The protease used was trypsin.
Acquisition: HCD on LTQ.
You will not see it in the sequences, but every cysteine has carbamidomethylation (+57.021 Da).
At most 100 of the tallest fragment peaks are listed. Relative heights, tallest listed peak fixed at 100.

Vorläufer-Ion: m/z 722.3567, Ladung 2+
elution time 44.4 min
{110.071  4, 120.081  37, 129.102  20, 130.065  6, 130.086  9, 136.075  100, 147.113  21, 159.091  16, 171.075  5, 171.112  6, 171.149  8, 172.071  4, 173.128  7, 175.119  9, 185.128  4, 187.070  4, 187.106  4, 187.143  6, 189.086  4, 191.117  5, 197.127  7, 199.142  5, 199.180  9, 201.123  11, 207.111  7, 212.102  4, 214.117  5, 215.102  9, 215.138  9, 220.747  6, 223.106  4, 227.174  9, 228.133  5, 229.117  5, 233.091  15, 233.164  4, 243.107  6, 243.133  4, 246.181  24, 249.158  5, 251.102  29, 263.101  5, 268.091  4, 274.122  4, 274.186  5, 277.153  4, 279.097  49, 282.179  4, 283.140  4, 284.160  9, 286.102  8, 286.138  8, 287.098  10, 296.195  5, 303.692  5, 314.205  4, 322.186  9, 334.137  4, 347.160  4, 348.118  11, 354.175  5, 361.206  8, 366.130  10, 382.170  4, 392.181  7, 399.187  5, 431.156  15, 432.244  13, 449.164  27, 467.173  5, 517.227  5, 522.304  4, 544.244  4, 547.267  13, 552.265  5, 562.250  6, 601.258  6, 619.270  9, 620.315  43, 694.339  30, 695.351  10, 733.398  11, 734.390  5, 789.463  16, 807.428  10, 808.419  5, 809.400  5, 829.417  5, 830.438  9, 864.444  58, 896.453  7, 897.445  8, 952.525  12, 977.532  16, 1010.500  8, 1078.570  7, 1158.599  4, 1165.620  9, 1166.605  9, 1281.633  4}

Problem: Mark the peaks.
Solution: y1 +K 147.113, y2 +V 246.181, y3 +D 361.206, y4 +A 432.244, y5 +D 547.267, y6 +F 694.339, y7 +I 807.428, y8 +G 864.444, y9 +L 977.532, y10 +T 1078.570, y11 +S 1165.620, b2 +YD 279.097, b3 +S 366.130, b4 +T 467.173, b8 897.445, y1-H2O 129.102, y1-NH3 130.086, b3-H2O 348.118, b4-H2O 449.164, b5-H2O 562.250, b6-H2O 619.270, a2 251.102, int ST-H2O 171.075, int LG 171.112, int DA 187.070, int DV-CO 187.106, int TL-CO 187.143, int ST 189.086, int TL-H2O 197.127, int DV 215.102, int TL 215.138, int FD 263.101, int ADV 286.138, int FDA 334.137, immonium F 120.081, immonium Y 136.075

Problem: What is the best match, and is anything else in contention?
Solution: YDSTLGIFDADVK
P(correct): 99%